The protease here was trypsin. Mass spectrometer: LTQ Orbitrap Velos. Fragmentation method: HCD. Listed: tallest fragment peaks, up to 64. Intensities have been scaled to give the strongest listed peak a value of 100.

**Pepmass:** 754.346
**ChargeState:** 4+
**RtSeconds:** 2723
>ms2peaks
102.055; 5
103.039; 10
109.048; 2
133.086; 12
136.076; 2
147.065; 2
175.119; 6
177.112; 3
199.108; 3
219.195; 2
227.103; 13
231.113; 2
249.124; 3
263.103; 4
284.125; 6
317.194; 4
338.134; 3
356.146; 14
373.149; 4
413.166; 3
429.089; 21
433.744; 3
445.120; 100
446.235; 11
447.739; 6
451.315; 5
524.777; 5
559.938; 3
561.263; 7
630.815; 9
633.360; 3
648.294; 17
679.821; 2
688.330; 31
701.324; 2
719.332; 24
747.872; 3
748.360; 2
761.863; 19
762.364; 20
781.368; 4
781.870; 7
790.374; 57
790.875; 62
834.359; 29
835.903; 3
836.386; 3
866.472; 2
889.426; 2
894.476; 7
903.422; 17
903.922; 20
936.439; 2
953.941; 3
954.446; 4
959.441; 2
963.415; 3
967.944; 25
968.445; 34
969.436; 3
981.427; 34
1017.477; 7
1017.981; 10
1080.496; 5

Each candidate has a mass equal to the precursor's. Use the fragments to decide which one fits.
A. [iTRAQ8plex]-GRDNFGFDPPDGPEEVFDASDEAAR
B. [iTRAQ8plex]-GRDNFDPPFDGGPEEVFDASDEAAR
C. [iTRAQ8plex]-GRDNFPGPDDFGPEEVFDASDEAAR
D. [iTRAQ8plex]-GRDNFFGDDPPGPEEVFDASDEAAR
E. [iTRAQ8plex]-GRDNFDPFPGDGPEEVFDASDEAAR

C, [iTRAQ8plex]-GRDNFPGPDDFGPEEVFDASDEAAR.

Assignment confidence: 0.99
Explained peaks: 102.055 is imm. E | 175.119 is y1 | 199.108 is internal-PE-CO | 227.103 is internal-PE | 263.103 is internal-DF | 284.125 is internal-GPE | 317.194 is y3 | 338.134 is internal-PEE-H2O | 356.146 is internal-PEE | 413.166 is internal-GPEE | 446.235 is y4 | 447.739 is b5++ | 524.777 is b7++ | 561.263 is y5 | 630.815 is b9++ | 633.360 is b3 | 648.294 is y6 | 679.821 is b10-NH3++ | 688.330 is b10++ | 701.324 is y7-H2O | 719.332 is y7 | 761.863 is b11++ | 762.364 is b11++ isotope | 781.368 is b12-H2O++ | 781.870 is b12-H2O++ isotope | 790.374 is b12++ | 790.875 is b12++ isotope | 834.359 is y8 | 866.472 is a5 | 894.476 is b5 | 903.422 is b14++ | 903.922 is b14++ isotope | 963.415 is y9-H2O | 967.944 is b15++ | 968.445 is b15++ isotope | 981.427 is y9 | 1017.477 is b16++ | 1017.981 is b16++ isotope | 1080.496 is y10